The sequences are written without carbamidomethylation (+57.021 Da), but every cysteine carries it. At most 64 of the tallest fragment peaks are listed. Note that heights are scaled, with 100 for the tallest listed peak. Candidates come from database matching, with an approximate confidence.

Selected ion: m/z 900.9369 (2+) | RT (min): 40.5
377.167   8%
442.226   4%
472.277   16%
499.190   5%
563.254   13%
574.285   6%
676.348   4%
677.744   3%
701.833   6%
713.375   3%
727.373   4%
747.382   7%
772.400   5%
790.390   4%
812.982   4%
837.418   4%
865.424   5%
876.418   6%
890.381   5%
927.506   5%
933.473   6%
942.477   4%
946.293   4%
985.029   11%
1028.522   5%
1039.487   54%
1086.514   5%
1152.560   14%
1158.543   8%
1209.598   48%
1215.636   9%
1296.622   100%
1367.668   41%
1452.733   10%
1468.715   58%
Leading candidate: GFQTASGIYEAIWSDR
Reliability: 99%
Also possible: n/a
Modifications: none
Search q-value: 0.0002
Observed mass: 1799.859 Da
Fragment matches: [(563.25, "y4"), (676.35, "y5"), (747.38, "y6"), (876.42, "y7"), (1039.49, "y8"), (1152.56, "y9"), (1209.60, "y10"), (1296.62, "y11"), (1367.67, "y12"), (1468.72, "y13")]

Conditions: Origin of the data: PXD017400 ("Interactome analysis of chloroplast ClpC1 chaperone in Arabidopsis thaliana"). organism=Arabidopsis thaliana. Experimental condition: material: rosette leaf, StrepTactin affinity eluate. For digestion, trypsin was used. The instrument was Q Exactive.